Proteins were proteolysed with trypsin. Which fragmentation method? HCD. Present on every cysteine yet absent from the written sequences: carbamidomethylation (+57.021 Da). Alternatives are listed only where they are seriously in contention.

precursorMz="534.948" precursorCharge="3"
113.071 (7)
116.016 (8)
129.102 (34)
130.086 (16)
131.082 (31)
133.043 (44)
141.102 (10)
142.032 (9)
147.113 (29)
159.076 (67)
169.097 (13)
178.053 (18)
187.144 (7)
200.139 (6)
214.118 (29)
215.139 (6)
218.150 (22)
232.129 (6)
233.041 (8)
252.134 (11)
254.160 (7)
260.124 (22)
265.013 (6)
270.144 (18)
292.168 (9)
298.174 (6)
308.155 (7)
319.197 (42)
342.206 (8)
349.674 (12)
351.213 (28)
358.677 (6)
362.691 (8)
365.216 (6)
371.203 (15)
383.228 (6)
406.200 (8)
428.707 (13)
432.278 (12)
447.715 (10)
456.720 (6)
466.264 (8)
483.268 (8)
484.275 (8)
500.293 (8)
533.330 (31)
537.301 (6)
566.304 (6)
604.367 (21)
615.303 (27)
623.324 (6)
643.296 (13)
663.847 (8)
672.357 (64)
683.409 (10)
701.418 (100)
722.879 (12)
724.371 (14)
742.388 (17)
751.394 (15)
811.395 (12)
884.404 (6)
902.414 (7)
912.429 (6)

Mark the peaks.
m/z 129.102: y1-18
m/z 130.086: y1-17
m/z 131.082: a2
m/z 133.043: immonium C(cam)
m/z 141.102: PA-28 internal
m/z 147.113: y1
m/z 159.076: b2
m/z 169.097: PA internal
m/z 187.144: TI-28 internal
m/z 200.139: y2-18
m/z 215.139: TI internal
m/z 218.150: y2
m/z 232.129: a3
m/z 252.134: PAT-18 internal
m/z 254.160: PR internal
m/z 260.124: b3
m/z 270.144: PAT internal
m/z 319.197: y3
m/z 342.206: y7-18^2
m/z 351.213: y7^2
m/z 362.691: b7-18^2
m/z 383.228: PATI internal
m/z 432.278: y4
m/z 483.268: TPRQ internal
m/z 484.275: PATIT internal
m/z 533.330: y5
m/z 604.367: y6
m/z 623.324: b6-18
m/z 643.296: PRQTC internal
m/z 663.847: y12-17^2
m/z 672.357: y12^2
m/z 683.409: y7-18
m/z 701.418: y7
m/z 722.879: y13^2
m/z 724.371: b7-18
m/z 742.388: b7
m/z 751.394: y14^2
m/z 884.404: b8-18
m/z 902.414: b8

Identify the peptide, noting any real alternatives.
{"TGTPRQTCPATITAK": "99%"}

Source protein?
IQ domain-containing protein N (IQCN, Q9H0B3), residues 412 to 426.